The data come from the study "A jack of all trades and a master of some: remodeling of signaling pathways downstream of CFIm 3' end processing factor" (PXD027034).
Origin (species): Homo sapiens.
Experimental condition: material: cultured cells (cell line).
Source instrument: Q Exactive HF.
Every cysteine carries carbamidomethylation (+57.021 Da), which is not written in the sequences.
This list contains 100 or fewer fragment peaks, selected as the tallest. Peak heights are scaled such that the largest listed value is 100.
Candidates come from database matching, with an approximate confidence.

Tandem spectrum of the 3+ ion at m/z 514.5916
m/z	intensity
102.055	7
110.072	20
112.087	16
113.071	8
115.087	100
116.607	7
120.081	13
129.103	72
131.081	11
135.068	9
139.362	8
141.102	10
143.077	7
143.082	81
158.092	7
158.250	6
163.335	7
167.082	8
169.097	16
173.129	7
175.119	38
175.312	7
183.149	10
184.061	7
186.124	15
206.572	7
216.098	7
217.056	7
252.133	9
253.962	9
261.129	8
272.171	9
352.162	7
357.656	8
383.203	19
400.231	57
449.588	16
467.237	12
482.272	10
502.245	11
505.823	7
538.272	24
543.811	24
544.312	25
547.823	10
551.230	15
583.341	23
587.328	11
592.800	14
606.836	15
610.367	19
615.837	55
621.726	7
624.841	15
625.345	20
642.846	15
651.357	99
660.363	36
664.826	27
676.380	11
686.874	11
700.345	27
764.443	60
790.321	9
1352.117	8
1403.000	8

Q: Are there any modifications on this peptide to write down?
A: Yes, specifically phosphorylation on S8.

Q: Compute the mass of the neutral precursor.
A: 1540.753 Da, obtained as 3 × (m/z − 1.00728).

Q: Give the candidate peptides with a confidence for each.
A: AAAGSPRS(+79.97)PGPLPGAR (0.99)

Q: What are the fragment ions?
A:
  115.09 a2
  651.36 y14-H3PO4 2+
  143.08 b2
  764.44 y8
  400.23 y4
  615.84 y13-H3PO4 2+
  175.12 y1
  664.83 y13 2+
  700.35 y14 2+
  544.31 y11-H3PO4 2+ iso1
  543.81 y11-H3PO4 2+
  610.37 y6
  383.20 y4-NH3
  112.09 R-NH3 immonium
  186.12 a3
  592.80 y11 2+
  467.24 y14 3+
  587.33 y12-H3PO4 2+
  686.87 y15-H3PO4 2+
  252.13 int(PGP)
  216.10 int(AGS)
  158.09 y1-NH3